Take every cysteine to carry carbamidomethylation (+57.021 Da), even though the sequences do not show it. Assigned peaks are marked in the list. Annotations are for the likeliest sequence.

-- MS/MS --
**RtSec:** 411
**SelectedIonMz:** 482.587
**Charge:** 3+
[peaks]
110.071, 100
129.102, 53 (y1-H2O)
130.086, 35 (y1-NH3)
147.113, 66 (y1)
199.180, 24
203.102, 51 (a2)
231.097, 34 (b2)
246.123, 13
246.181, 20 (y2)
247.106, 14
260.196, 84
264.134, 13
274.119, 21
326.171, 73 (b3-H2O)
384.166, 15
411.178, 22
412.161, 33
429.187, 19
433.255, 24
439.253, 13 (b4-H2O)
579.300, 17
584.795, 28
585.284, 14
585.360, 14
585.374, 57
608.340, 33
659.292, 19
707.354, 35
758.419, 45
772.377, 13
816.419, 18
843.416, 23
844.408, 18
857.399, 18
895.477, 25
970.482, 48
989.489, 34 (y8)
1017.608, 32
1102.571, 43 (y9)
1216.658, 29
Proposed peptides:
- TELLVDRDEEVK (90%)
Mods: none; Chemical formula: C61H104N16O24; Matched intensity: 33%; Bonds covered: 5 of 11; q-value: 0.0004; Precursor neutral mass: 1444.739 Da; Residues the ladder does not order: T1-E2, V5-E10

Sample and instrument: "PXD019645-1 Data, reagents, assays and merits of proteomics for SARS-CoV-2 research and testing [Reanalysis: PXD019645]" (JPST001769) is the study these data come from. The data also served to build spectral libraries for DIA and PRM assays of SARS-CoV-2 proteins. The protease here was trypsin. What were the spectra measured on? Orbitrap Fusion Lumos.